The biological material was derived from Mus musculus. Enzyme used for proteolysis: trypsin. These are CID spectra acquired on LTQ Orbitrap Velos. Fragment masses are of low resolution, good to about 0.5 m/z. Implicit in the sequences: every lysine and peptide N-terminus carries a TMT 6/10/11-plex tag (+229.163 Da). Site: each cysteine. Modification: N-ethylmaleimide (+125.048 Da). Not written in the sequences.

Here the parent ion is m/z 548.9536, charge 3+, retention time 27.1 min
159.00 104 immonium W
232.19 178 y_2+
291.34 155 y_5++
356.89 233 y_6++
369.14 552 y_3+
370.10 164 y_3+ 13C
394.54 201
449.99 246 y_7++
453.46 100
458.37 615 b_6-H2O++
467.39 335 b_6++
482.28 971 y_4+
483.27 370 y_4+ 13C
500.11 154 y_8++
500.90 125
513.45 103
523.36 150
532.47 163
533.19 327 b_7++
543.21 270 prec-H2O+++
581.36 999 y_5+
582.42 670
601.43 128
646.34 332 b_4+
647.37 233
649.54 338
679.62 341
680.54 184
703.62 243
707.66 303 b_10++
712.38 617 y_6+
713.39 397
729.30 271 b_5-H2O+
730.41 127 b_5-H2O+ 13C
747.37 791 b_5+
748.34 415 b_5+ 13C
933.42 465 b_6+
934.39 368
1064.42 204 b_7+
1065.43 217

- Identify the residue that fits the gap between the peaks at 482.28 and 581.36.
  A residue mass of 99.07, that of valine (V), matches the observed gap of 99.08.

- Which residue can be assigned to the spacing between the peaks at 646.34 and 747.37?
  Observed 101.03, residue mass 101.05, matched to threonine (T).

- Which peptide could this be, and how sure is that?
  - SAEETWMVIHGR (99%)